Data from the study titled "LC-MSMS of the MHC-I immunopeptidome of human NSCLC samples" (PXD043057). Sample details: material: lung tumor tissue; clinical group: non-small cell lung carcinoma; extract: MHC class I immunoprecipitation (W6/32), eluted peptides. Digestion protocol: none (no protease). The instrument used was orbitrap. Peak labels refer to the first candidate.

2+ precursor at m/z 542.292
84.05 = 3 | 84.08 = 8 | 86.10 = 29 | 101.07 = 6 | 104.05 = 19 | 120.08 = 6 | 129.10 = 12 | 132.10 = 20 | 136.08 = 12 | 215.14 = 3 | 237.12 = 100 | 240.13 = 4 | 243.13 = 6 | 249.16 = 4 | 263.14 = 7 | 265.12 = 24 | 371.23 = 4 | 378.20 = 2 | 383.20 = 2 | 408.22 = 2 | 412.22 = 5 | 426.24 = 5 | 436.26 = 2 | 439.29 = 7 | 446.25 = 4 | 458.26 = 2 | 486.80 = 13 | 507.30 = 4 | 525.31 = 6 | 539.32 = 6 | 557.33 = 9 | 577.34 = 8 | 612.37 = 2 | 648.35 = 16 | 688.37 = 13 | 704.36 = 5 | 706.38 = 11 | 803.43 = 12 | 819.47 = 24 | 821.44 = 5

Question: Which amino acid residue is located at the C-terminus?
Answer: L/I, that is, leucine or isoleucine.

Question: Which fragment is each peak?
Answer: 132.10: y1, 263.14: y2, 577.34: y5, 706.38: y6, 819.47: y7, 265.12: b2, 378.20: b3, 821.44: b7, 688.37: y6-H2O, 704.36: b6-H2O, 803.43: b7-H2O, 237.12: a2, 215.14: LE-CO internal, 243.13: LE internal, 371.23: LEK internal, 446.25: KSVM internal, 458.26: LEKS internal, 84.05: immonium E-H2O, 84.08: immonium K-NH3, 86.10: immonium L/I, 104.05: immonium M, 136.08: immonium Y

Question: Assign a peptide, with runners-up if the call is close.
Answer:
* TYLEKSVML (99%)